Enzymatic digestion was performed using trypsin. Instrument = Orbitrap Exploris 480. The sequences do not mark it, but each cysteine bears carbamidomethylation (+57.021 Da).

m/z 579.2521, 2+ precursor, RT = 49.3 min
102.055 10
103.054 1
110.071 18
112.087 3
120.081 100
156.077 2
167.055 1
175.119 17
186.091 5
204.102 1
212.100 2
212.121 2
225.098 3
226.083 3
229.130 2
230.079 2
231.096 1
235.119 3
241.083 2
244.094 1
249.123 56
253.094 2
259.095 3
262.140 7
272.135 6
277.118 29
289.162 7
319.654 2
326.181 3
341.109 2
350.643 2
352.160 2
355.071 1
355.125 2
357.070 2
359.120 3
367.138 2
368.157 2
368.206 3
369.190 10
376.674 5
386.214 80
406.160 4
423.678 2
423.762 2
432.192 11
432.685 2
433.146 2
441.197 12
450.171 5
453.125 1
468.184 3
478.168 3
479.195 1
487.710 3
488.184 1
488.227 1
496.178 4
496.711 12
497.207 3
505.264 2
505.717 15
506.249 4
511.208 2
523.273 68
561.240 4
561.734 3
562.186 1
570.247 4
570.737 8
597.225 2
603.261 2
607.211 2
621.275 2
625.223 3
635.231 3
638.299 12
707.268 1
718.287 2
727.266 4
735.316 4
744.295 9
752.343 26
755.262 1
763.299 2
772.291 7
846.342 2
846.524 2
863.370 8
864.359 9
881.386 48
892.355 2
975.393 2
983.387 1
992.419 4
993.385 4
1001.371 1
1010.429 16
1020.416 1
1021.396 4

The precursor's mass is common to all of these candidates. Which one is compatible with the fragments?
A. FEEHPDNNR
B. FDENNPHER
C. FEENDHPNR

Result: C, FEENDHPNR. Series b and y, matched ions: 11 for A, 4 for B and 18 for C.

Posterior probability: 0.99
Ion assignments: y1 at 175.119, y2 at 289.162, y3 at 386.214, y4 at 523.273, y4 2+ at 262.140, y5 at 638.299, y5 2+ at 319.654, y6 at 752.343, y6 2+ at 376.674, y7 at 881.386, y7 2+ at 441.197, y8 at 1010.429, y8 2+ at 505.717, b2 at 277.118, b3 at 406.160, b5 at 635.231, b6 at 772.291, b8 at 983.387, y2-NH3 at 272.135, y3-H2O at 368.206, y3-NH3 at 369.190, y4-H2O at 505.264, y4-NH3 at 506.249, y5-NH3 at 621.275, y6-NH3 at 735.316, y7-H2O at 863.370, y7-NH3 at 864.359, y7-H2O 2+ at 432.192, y7-NH3 2+ at 432.685, y8-H2O at 992.419, y8-H2O 2+ at 496.711, y8-NH3 2+ at 497.207, b6-NH3 at 755.262, a2 at 249.123, a6 at 744.295, precursor-H2O 2+ at 570.247, precursor-NH3 2+ at 570.737, int. DH-CO at 225.098, int. EN-H2O at 226.083, int. ND at 230.079, int. EE-CO at 231.096, int. HP at 235.119, int. EE-H2O at 241.083, int. EN at 244.094, int. DH at 253.094, int. EE at 259.095, int. END-H2O at 341.109, int. END at 359.120, int. NDH at 367.138, int. ENDH at 496.178, Imm-E at 102.055, Imm-H at 110.071, Imm-R-NH3 at 112.087, Imm-F at 120.081